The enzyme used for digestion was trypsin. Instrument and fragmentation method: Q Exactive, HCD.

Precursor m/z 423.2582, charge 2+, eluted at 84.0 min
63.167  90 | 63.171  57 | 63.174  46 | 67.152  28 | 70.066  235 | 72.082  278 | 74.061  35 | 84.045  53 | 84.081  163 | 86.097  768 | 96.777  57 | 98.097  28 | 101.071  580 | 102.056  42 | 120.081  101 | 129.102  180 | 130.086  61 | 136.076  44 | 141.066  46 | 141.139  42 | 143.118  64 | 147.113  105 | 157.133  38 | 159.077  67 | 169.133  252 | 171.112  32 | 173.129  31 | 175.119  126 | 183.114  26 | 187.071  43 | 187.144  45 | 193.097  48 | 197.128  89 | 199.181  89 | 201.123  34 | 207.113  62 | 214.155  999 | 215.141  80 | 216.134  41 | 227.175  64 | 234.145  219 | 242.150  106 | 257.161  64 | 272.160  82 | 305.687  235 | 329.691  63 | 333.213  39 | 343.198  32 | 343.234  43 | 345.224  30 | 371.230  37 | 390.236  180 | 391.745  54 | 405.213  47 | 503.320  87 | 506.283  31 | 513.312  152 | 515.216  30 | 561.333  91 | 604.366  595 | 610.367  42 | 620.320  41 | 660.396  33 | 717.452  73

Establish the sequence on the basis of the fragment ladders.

Neutral precursor mass: 844.502 Da, from m/z 423.2582 at charge 2+.

The y ladder begins at 19.018 (water plus a proton) and is read from the C-terminus:
y1 147.113: +128.095 = K
y2 234.145: +87.032 = S
y3 333.213: +99.068 = V
y4 390.236: +57.023 = G
y5 503.320: +113.084 = L/I
y6 604.366: +101.046 = T
y7 717.452: +113.086 = L/I
Final y -> MH+: 128.06 = A with the terminal +57.02

b ions in order from the N-terminus, measured from a proton (1.007):
b2 242.150: +241.143 = a gap consistent with L/I + Q
b3 343.198: +101.048 = T

[+57.0215]-AITLGVSK is the matched peptide, and its calculated mass is 844.502 Da. Caveat: nothing in these steps tells L from I.

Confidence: very likely
Annotation:
  72.082 V immonium
  74.061 T immonium
  84.081 K-NH3 immonium
  86.097 L/I immonium
  101.071 a1+
  129.102 y1-H2O+
  130.086 y1-NH3+
  143.118 int. LG-CO
  147.113 y1+
  171.112 int. LG
  187.144 int. IT-CO
  197.128 int. IT-H2O
  214.155 a2+
  215.141 int. IT
  216.134 y2-H2O+
  234.145 y2+
  242.150 b2+
  272.160 int. TLG
  333.213 y3+
  343.198 b3+
  371.230 int. TLGV
  390.236 y4+
  503.320 y5+
  604.366 y6+
  717.452 y7+